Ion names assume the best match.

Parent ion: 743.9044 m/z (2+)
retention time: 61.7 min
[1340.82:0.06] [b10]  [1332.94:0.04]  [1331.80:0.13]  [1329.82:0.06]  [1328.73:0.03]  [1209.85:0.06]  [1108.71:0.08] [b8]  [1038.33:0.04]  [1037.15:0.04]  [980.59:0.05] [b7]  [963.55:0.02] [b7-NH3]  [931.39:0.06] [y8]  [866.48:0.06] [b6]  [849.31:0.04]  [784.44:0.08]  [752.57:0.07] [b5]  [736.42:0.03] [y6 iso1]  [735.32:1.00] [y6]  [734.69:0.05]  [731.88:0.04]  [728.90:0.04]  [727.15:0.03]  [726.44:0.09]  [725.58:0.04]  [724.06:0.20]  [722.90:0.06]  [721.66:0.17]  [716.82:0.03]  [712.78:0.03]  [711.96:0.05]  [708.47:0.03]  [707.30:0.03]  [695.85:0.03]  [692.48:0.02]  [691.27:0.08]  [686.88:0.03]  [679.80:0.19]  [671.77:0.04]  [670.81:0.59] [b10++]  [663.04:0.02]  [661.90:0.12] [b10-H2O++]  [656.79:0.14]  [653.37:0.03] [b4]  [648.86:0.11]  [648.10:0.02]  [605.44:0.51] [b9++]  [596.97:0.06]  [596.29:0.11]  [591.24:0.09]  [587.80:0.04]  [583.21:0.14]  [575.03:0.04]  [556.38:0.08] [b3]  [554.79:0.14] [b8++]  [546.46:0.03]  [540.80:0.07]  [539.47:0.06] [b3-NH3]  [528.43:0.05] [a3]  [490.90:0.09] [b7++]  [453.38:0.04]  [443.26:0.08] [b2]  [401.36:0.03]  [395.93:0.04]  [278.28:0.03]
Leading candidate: [TMT6plex]-GRLPVNNQTMQ
Certainty: confident
Modified residues: a TMT 6/10/11-plex tag on the N-terminus
Precursor mass error: +1.2 ppm
Share of listed intensity explained: 53%
Bond coverage: 9 of 10
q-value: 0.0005
Protein match: dihydropyrimidine dehydrogenase (NADP(+)) (PAPYR_7651, A0ABQ8UI72)
Peptide ends: one end was not made by the enzyme

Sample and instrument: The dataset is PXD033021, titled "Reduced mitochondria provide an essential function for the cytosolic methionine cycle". This sample is of Paratrimastix pyriformis origin. Sample details: material: cells; tmt channels: differential centrifugation subcellular fractions (LOPIT). Digestion was done with trypsin. The instrument was Orbitrap Fusion, and the fragmentation method was CID. Low-resolution MS/MS; allow 0.5 m/z on fragment masses.